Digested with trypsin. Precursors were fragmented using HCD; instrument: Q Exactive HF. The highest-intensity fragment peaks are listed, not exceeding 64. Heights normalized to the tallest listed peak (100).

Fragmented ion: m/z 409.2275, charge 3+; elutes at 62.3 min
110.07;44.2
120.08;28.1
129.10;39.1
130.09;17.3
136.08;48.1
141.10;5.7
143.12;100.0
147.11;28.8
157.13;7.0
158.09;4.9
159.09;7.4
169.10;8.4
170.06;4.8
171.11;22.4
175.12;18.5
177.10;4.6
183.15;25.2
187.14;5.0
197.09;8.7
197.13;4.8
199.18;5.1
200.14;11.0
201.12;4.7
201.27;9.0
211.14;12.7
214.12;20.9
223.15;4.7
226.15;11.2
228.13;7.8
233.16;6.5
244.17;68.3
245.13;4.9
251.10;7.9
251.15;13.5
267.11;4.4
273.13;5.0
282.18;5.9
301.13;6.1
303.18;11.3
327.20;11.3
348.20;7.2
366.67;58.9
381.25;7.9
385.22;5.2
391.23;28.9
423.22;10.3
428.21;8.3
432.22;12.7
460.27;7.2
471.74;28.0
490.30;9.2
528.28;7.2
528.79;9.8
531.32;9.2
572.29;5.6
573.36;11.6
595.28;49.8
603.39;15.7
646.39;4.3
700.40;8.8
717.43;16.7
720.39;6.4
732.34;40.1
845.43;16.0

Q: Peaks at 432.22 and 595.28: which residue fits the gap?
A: A residue mass of 163.06, that of tyrosine (Y), matches the observed gap of 163.06.

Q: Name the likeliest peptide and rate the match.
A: GILPLHYEGAR
Chance of being right: 99%

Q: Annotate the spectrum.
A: 110.07 = imm(H), 136.08 = imm(Y), 143.12 = a_2, 158.09 = y_1-NH3, 171.11 = b_2, 175.12 = y_1, 183.15 = int LP-CO, 211.14 = int LP, 223.15 = int LH-CO, 251.15 = int LH, 273.13 = int HY-CO, 301.13 = int HY, 303.18 = y_3, 348.20 = int PLH, 366.67 = y_6++, 381.25 = b_4, 423.22 = y_7++, 432.22 = y_4, 471.74 = y_8++, 528.28 = y_9++, 595.28 = y_5, 732.34 = y_6, 845.43 = y_7
Likely co-fragmented peptide: VNLVFPK, 2+, precursor 408.75. Ions: 147.11 = y_1, 214.12 = b_2, 244.17 = y_2, 327.20 = b_3, 391.23 = y_3, 490.30 = y_4, 603.39 = y_5, 717.43 = y_6